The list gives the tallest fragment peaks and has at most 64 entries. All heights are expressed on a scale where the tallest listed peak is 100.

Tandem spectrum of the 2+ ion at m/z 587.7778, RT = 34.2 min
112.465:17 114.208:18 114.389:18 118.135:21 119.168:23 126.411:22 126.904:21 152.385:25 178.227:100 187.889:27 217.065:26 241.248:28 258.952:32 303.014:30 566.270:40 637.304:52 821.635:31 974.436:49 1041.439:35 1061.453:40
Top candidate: LSSSYAGYGNR
ID confidence: 90%
Mods: none
Precursor error: -0.3 ppm
Share of listed intensity explained: 28%
Cleavages seen: 4 of 10
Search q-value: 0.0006
Taxon: Plasmodium berghei
Measured neutral mass: 1173.541 Da
Peak assignments: 566.270 -> y5 | 637.304 -> y6 | 974.436 -> y9 | 1061.453 -> y10

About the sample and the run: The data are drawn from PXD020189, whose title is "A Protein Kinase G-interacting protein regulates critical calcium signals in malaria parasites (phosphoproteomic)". The sample under study is from Plasmodium berghei ANKA. Recorded for this sample: strain: ANKA. Enzymatic digestion was performed using trypsin. MS instrument: Orbitrap Fusion Lumos.